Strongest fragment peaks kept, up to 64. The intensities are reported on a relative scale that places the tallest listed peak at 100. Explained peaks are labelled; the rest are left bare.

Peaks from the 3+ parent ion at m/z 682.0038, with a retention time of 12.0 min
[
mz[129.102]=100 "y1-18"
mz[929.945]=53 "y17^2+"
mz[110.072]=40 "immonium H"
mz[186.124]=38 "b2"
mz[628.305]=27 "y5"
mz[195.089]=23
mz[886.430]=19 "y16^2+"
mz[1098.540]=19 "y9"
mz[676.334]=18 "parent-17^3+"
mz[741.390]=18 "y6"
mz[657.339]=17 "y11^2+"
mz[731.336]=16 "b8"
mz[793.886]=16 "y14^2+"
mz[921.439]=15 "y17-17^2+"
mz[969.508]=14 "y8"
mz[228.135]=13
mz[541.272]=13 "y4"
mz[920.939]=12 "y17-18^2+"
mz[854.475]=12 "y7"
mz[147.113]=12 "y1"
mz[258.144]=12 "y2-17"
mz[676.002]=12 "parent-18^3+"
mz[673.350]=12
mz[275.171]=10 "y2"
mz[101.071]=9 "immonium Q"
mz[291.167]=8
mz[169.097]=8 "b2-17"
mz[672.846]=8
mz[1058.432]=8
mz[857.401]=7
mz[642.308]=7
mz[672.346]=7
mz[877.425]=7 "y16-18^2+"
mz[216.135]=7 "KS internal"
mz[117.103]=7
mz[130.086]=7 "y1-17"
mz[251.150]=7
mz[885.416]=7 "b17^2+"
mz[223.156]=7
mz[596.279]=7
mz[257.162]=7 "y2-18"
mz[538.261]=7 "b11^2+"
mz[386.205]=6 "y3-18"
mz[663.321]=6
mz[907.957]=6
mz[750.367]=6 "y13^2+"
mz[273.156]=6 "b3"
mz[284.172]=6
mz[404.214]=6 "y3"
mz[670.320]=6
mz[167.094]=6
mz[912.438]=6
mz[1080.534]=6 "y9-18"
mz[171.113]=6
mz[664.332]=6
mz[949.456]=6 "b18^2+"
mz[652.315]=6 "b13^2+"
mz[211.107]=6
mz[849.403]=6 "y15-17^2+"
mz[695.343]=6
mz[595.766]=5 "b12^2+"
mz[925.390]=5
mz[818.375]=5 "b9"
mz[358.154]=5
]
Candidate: GKSGQSADSKQ(deam)DLLSHEQK
Assignment confidence: 0.99
Mods: deamidation on Q11
Matched intensity: 76%
Source protein: Semenogelin-2 (SEMG2, Q02383)
Protein positions: 525-543
Organism: Homo sapiens

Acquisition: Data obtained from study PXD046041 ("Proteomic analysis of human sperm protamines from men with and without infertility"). Organism: Homo sapiens. Conditions of this sample: material: sperm; extract: acid-extracted protamines, gel bands of protamine 1 and 2. Proteins were cut into peptides with trypsin. Instrument | Orbitrap Fusion Lumos.